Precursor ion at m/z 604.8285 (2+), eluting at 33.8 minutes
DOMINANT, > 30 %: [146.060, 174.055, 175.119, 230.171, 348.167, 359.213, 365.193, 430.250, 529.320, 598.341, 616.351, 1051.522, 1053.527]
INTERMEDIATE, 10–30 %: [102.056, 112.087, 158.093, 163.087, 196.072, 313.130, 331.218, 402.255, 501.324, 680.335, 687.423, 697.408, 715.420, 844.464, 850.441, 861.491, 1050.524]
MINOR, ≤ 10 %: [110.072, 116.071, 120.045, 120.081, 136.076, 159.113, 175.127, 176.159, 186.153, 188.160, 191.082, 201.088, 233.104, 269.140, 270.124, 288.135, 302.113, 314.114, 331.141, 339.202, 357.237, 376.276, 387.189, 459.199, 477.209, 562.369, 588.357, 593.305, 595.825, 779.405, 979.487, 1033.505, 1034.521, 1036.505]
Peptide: (+229.16)-EAVSVEW(+3.99)R (90%)
Modifications: a TMT 6/10/11-plex tag on the N-terminus and oxidation to kynurenine on W7; Elemental formula: C50[13C]4H86N13[15N]O17; Monoisotopic mass: 1207.6400 Da; Bonds covered: 7 of 7; Protein match: Obscurin (Obscn, A2AAJ9); Residues: 4950-4957; Organism: Mus musculus; Order not fixed by the main ion series: none
Matched peaks: 102.056 imm(E), 112.087 imm(R-NH3), 158.093 y1-NH3, 175.119 y1, 230.171 intact tag, 331.218 a1, 348.167 y2-NH3, 359.213 b1, 365.193 y2, 402.255 a2, 430.250 b2, 477.209 y3-NH3, 501.324 a3, 529.320 b3, 588.357 a4, 593.305 y4, 595.825 prec-H2O++, 598.341 b4-H2O, 616.351 b4, 680.335 y5, 687.423 a5, 697.408 b5-H2O, 715.420 b5, 779.405 y6, 844.464 b6, 850.441 y7

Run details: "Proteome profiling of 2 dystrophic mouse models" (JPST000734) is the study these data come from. The sample analysed here came from Mus musculus. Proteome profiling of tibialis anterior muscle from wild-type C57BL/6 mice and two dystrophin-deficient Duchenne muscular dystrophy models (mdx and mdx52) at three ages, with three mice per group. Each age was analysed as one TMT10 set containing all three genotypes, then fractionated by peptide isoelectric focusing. Recorded for this sample: strain: C57BL/6 background; material: tibialis anterior muscle; health: mixed: healthy and Duchenne muscular dystrophy models; time: 80 weeks of age; multiplexed genotypes: wild type, mdx, mdx52 (3 mice each); fraction: IEF fraction 44. Cleavage enzyme: trypsin. Instrument: Q Exactive, HCD.